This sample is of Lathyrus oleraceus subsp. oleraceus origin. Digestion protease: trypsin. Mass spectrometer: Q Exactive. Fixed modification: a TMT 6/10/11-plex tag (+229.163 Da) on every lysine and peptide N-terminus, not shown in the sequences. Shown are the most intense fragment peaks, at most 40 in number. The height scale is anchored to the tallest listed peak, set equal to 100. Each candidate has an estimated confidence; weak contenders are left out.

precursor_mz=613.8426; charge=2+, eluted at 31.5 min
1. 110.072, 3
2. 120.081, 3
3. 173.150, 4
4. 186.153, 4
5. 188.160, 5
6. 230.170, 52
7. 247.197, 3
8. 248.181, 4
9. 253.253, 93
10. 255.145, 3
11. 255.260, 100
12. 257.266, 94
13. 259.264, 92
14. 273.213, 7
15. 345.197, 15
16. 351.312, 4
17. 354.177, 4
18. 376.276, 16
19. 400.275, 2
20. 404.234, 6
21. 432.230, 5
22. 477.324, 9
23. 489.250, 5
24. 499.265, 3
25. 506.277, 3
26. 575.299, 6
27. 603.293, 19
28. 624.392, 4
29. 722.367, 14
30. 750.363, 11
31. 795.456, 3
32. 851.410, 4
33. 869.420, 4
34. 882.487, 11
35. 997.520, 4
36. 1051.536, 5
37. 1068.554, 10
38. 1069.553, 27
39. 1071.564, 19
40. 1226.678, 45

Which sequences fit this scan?
DSGNFTK (prob. 0.99)

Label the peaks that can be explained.
120.081: imm F | 230.170: tag ion | 345.197: b1 | 376.276: y1 | 404.234: a2 | 432.230: b2 | 477.324: y2 | 489.250: b3 | 575.299: a4 | 603.293: b4 | 624.392: y3 | 722.367: a5 | 750.363: b5 | 795.456: y5 | 851.410: b6 | 882.487: y6 | 1226.678: parent